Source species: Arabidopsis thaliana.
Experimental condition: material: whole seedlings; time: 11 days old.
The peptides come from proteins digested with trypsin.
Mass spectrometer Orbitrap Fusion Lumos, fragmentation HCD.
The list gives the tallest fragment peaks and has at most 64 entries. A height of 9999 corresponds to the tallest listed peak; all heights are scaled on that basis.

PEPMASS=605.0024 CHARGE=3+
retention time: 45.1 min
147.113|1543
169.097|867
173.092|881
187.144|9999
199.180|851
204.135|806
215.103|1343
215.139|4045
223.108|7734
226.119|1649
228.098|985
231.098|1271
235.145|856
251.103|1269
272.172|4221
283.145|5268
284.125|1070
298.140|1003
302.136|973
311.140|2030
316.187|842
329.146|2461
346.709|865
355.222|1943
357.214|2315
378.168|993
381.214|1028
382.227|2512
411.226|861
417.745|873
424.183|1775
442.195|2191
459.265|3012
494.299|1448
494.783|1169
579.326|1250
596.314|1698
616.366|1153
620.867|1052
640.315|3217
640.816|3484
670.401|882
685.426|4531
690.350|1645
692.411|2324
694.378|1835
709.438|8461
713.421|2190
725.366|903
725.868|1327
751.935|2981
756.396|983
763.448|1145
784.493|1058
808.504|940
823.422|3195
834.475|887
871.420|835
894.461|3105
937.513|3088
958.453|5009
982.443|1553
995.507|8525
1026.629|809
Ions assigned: 147.113 (y1 +K) | 685.426 (y6) | 784.493 (y7 +V) | 1026.629 (y9 +NK) | 620.867 (y11++ +DV) | 670.401 (y12++ +V) | 751.935 (y13++ +Y) | 311.140 (b2 +FY) | 283.145 (a2)
Peptide candidates:
* FYYVDVNKVPQTLVK (90%)
PTMs: none
Calculated mass: 1811.9822 Da
Error: +1.8 ppm
Intensity explained: 14%
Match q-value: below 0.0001
Neutral mass: 1811.985 Da
Stretches of unproven order: F1-Y2, D5-V6, N7-K8, P10-V14
Probably mixed in: TLTAEAESFLK [z=2] - 215.139 (b2) | 316.187 (b3) | 494.299 (y4) | 694.378 (y6) | 823.422 (y7) | 894.461 (y8) | 995.507 (y9)